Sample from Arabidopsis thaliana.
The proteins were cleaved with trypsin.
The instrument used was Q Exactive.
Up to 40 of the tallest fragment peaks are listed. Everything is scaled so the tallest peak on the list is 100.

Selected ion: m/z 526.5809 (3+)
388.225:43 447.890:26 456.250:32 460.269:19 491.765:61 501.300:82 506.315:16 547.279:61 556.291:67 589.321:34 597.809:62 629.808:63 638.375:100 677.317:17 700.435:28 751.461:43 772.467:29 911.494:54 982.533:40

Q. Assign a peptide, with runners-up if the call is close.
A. DGFM[Oxidation]EAC[Carbamidomethyl]LHLVNR
Certainty: firm

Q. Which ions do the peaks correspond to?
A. y(7)^2 456.250 | y(8)^2 491.765 | y(9)-H2O^2 547.279 | y(9)^2 556.291 | y(10)-CH4SO^2 597.809 | y(10)^2 629.808 | y(5) 638.375 | y(6) 751.461 | y(7) 911.494 | y(8) 982.533

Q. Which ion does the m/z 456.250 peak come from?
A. The signal at m/z 456.250 corresponds to y(7)^2, namely the last 7 residues (CLHLVNR), charge 2+.

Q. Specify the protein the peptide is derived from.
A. Uncharacterized aarF domain-containing protein kinase At1g71810, chloroplastic (At1g71810, Q94BU1), residues 374 to 386 (shared; other genes: 3).

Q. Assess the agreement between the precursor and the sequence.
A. Theory gives m/z 526.5782; the error is then +5.2 ppm.